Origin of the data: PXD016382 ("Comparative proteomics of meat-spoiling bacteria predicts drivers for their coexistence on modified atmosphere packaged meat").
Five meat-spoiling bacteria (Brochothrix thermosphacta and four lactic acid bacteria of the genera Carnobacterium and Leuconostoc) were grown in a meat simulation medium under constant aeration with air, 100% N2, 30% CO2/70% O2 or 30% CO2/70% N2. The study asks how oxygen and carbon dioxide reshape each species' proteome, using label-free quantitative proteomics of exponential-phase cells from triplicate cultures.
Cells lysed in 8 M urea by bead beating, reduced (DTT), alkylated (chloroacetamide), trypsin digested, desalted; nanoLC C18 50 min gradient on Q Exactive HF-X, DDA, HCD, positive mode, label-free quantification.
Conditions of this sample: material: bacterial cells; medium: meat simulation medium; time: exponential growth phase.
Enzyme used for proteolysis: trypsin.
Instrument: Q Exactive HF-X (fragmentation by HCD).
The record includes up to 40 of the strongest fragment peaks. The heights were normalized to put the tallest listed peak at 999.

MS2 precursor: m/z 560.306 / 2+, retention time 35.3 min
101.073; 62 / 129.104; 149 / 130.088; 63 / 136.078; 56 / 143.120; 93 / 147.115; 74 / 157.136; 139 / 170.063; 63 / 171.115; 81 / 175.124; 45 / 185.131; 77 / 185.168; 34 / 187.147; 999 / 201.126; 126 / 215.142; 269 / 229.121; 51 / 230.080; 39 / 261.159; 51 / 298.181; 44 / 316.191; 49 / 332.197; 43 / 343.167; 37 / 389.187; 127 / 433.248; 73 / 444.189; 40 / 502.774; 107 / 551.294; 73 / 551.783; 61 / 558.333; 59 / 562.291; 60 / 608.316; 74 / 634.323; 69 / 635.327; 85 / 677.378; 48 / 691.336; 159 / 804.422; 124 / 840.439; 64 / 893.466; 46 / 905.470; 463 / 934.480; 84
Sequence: TITLEETANK (99%)
Formula: C47H82N12O19
Calculated monoisotopic mass: 1118.5819 Da
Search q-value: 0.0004
Neutral mass: 1118.597 Da
Ion assignments:
mz,ion
129.104,y(1)-H2O
130.088,y(1)-NH3
147.115,y(1)
187.147,a(2)
215.142,b(2)
261.159,y(2)
298.181,b(3)-H2O
316.191,b(3)
332.197,y(3)
433.248,y(4)
562.291,y(5)
691.336,y(6)
804.422,y(7)
905.470,y(8)